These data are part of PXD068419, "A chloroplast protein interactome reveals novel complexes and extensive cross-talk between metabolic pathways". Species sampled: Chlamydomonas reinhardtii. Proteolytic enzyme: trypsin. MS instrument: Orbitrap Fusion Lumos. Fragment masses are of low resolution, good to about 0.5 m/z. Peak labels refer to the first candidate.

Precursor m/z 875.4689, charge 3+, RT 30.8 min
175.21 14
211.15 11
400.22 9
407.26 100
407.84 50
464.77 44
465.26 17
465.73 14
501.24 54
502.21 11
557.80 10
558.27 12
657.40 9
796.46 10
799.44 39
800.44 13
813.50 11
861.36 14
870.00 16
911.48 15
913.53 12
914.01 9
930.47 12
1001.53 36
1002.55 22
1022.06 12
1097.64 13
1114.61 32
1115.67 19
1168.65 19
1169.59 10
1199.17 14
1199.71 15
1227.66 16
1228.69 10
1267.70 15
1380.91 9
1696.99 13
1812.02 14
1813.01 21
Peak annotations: 175.21 y1+ | 501.24 y4+ | 657.40 y5+ | 813.50 y7+ | 407.26 y7++ | 464.77 y8++ | 1199.17 y23++ | 799.44 b8+ | 400.22 b8++ | 930.47 b9+ | 1001.53 b10+ | 1227.66 b12+ | 1696.99 b17+ | 1812.02 b18+ | 796.46 y7-NH3+ | 911.48 y8-NH3+ | 1168.65 y11-NH3+ | 1267.70 y12-NH3+ | 211.15 b2-NH3+ | 557.80 b11++ or y10++ | 913.53 y17++ or b9-NH3+ | 1097.64 b11-NH3+ or y10-NH3+ | 1114.61 y10+ or b11+ | 502.21 y4+ iso1 | 800.44 b8+ iso1 | 1002.55 b10+ iso1 | 1169.59 y11-NH3+ iso1 | 1228.69 b12+ iso1
ID: ARGAQVTDMAIIIVAADDGVRPQTR, strong
Chemical formula: C110H190N36O36S
Monoisotopic mass: 2623.3864 Da
Error: -0.6 ppm
Bonds covered: 10 of 24
From protein: Translation initiation factor IF-2, chloroplastic (CHLRE_07g341850v5, A0A2K3DKN2)
Protein's organism: Chlamydomonas reinhardtii